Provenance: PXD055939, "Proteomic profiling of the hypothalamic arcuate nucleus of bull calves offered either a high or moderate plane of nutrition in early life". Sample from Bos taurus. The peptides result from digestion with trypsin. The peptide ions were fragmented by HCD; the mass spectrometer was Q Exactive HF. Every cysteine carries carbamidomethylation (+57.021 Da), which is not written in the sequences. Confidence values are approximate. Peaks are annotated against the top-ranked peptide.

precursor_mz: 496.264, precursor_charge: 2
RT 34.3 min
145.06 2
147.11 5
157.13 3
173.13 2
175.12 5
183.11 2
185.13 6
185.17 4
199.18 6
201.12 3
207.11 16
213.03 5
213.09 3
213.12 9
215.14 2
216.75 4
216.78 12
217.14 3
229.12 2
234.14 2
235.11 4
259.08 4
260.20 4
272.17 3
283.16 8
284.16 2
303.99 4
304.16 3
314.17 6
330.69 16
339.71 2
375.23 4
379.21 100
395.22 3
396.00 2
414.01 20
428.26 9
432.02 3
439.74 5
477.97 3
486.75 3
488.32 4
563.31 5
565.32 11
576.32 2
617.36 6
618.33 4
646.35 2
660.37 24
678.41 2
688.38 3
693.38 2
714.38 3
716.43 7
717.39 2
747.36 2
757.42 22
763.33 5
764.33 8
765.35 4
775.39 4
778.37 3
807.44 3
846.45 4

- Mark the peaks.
  173.13 [int(SL-CO)], 175.12 [y1], 183.11 [int(SL-H2O)], 201.12 [int(SL)], 207.11 [a2], 235.11 [b2], 330.69 [y6(2+)], 375.23 [y3], 379.21 [y7(2+)], 563.31 [y5], 660.37 [y6], 757.42 [y7]

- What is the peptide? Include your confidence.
  AYPPTSLSR (almost certain, 99%)
Probable second peptide in the scan: LAEIHGVPR [z=2] - 185.13 [b2], 272.17 [y2], 314.17 [b3], 428.26 [y4], 565.32 [y5], 678.41 [y6]